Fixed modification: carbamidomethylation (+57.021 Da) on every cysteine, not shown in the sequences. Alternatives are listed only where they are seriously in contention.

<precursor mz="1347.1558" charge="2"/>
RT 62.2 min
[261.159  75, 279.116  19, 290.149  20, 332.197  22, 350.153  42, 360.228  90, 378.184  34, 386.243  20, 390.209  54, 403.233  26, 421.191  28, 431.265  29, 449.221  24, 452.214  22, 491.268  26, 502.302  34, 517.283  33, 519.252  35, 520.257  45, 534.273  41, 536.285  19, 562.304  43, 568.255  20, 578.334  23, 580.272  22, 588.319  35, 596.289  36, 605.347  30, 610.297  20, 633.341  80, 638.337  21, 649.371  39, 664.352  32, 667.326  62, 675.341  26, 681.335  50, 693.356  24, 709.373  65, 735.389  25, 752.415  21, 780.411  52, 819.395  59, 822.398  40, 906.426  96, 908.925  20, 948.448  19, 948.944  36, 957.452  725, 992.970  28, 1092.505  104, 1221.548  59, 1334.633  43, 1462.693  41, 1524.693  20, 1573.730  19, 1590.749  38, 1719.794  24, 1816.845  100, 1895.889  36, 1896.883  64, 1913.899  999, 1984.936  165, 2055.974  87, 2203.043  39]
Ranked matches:
1. LFVMFAAPPEQQLEWSGSGVEGASR, 99%
Calculated mass: 2692.2955 Da; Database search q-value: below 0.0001; Protein match: Leucine--tRNA ligase (leuS, Q0K707); Organism: Cupriavidus necator; Observed mass: 2692.297 Da
Peak assignments: y4 = 390.209 | y5 = 519.252 | y7 = 675.341 | y9 = 819.395 | y10 = 906.426 | y11 = 1092.505 | y12 = 1221.548 | y13 = 1334.633 | y14 = 1462.693 | y15 = 1590.749 | y16 = 1719.794 | y17 = 1816.845 | y17^2+ = 908.925 | y18 = 1913.899 | y18^2+ = 957.452 | y19 = 1984.936 | y19^2+ = 992.970 | y20 = 2055.974 | y21 = 2203.043 | b2 = 261.159 | b3 = 360.228 | b4 = 491.268 | b5 = 638.337 | b6 = 709.373 | b7 = 780.411 | y15-NH3 = 1573.730 | y18-H2O = 1895.889 | y18-NH3 = 1896.883 | y18-H2O^2+ = 948.448 | y18-NH3^2+ = 948.944 | a7 = 752.415 | internal MF = 279.116 | internal FAA = 290.149 | internal MFA = 350.153 | internal FVM = 378.184 | internal MFAA = 421.191 | internal VMFA = 449.221 | internal PPEQ = 452.214 | internal PPEQQ = 580.272 | internal PPEQQL = 693.356

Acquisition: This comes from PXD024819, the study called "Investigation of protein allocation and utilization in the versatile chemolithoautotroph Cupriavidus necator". The sample is from Cupriavidus necator H16. For digestion, trypsin was used. Acquisition details: instrument Q Exactive HF, fragmentation HCD.